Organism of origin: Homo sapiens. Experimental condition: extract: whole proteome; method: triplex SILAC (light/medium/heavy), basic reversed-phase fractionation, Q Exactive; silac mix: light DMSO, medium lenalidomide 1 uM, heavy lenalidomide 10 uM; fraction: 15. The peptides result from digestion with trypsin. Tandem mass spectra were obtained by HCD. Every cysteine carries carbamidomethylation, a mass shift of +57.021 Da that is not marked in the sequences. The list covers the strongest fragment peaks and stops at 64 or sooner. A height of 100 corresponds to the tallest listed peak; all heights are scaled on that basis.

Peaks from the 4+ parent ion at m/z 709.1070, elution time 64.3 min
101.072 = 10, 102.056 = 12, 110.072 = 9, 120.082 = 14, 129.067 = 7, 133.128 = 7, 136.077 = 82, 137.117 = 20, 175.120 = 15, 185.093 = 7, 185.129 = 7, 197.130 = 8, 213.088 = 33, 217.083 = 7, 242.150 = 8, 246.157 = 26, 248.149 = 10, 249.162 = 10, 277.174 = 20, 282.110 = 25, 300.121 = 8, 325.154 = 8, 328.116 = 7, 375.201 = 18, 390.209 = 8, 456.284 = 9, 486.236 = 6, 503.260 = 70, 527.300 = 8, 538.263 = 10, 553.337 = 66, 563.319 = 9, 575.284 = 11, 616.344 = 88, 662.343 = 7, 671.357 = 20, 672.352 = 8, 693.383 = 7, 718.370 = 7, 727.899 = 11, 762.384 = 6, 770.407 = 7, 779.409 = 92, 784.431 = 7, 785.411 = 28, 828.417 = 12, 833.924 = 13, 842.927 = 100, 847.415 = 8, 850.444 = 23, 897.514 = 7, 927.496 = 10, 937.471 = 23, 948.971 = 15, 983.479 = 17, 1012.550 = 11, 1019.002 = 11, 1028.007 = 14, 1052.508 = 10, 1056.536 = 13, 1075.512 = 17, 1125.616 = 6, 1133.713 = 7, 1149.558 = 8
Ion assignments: 175.120 -> y(1) | 246.157 -> y(2) | 375.201 -> y(3) | 503.260 -> y(4) | 616.344 -> y(5) | 779.409 -> y(6) | 390.209 -> y(6) 2+ | 850.444 -> y(7) | 937.471 -> y(8) | 1052.508 -> y(9) | 1149.558 -> y(10) | 575.284 -> y(10) 2+ | 527.300 -> b(4) | 784.431 -> b(6) | 897.514 -> b(7) | 1012.550 -> b(8) | 563.319 -> b(9) 2+ | 671.357 -> b(11) 2+ | 727.899 -> b(12) 2+ | 785.411 -> b(13) 2+ | 842.927 -> b(14) 2+ | 948.971 -> b(16) 2+ | 1028.007 -> b(18) 2+ | 486.236 -> y(4)-NH3 | 762.384 -> y(6)-NH3 | 662.343 -> b(11)-H2O 2+ | 833.924 -> b(14)-H2O 2+ | 983.479 -> b(17)-H2O 2+ | 1019.002 -> b(18)-H2O 2+ | 185.093 -> int DP-CO | 213.088 -> int DP | 217.083 -> int SE | 242.150 -> int LQ | 282.110 -> int PDS-H2O | 300.121 -> int PDS | 328.116 -> int DDP | 101.072 -> immonium Q | 102.056 -> immonium E | 136.077 -> immonium Y
Likeliest peptide: RLQEKELDLSELDDPDSAYLQEAR
P(correct): 99%
Other possibilities: none found
Matched intensity: 74%
Protein: Death domain-associated protein 6 (DAXX, Q9UER7)
Order not fixed by the main ion series: R1-E4, K5-E6, S10-E11